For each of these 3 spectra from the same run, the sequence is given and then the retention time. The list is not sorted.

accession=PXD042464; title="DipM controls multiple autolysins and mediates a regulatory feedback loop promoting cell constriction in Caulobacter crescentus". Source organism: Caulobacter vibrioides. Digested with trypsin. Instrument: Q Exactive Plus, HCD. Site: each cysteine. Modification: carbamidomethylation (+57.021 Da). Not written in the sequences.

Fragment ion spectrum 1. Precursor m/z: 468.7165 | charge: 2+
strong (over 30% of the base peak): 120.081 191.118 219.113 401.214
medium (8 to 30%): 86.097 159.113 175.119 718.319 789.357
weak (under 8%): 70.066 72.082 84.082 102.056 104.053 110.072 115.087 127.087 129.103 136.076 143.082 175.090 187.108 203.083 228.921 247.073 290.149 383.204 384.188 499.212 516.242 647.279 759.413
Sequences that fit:
  FAAMDPER - very strong
Annotated peaks: 175.12 y1, 401.21 y3, 516.24 y4, 647.28 y5, 718.32 y6, 789.36 y7, 219.11 b2, 290.15 b3, 383.20 y3-H2O, 384.19 y3-NH3, 499.21 y4-NH3, 191.12 a2, 115.09 internal-AA-CO, 143.08 internal-AA, 175.09 internal-AM-CO, 203.08 internal-AM, 247.07 internal-MD, 70.07 imm P, 102.06 imm E, 104.05 imm M, 120.08 imm F
Elution time: 20.7 minutes

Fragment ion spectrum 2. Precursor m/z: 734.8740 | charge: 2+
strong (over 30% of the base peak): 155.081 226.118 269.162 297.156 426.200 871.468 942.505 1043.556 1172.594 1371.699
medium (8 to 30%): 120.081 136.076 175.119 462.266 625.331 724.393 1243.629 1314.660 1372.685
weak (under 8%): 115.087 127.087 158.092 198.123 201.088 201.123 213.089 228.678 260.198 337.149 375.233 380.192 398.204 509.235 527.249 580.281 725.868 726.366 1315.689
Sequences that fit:
  PGAAETAFVYSISR - very strong
Annotated peaks: 175.12 y1, 375.23 y3, 462.27 y4, 625.33 y5, 724.39 y6, 871.47 y7, 942.51 y8, 1043.56 y9, 1172.59 y10, 1243.63 y11, 1314.66 y12, 1371.70 y13, 155.08 b2, 226.12 b3, 297.16 b4, 426.20 b5, 527.25 b6, 158.09 y1-NH3, 509.24 b6-H2O, 127.09 a2, 198.12 a3, 269.16 a4, 398.20 a5, 725.87 precursor-H2O++, 726.37 precursor-NH3++, 201.09 internal-AE, 201.12 internal-SI, 120.08 imm F, 136.08 imm Y
Elution time: 45.4 minutes

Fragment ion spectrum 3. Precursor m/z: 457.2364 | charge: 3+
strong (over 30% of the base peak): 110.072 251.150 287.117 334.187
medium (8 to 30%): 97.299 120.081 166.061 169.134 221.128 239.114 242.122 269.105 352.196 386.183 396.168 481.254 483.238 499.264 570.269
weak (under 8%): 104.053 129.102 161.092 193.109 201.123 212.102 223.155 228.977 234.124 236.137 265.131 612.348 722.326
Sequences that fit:
  IHTFISTSPVHM - very strong
Annotated peaks: 287.12 y2, 386.18 y3, 483.24 y4, 242.12 y4++, 570.27 y5, 251.15 b2, 352.20 b3, 499.26 b4, 612.35 b5, 269.11 y2-H2O, 334.19 b3-H2O, 481.25 b4-H2O, 223.16 a2, 201.12 internal-IS, 239.11 internal-HT, 104.05 imm M, 110.07 imm H, 120.08 imm F
Elution time: 38.7 minutes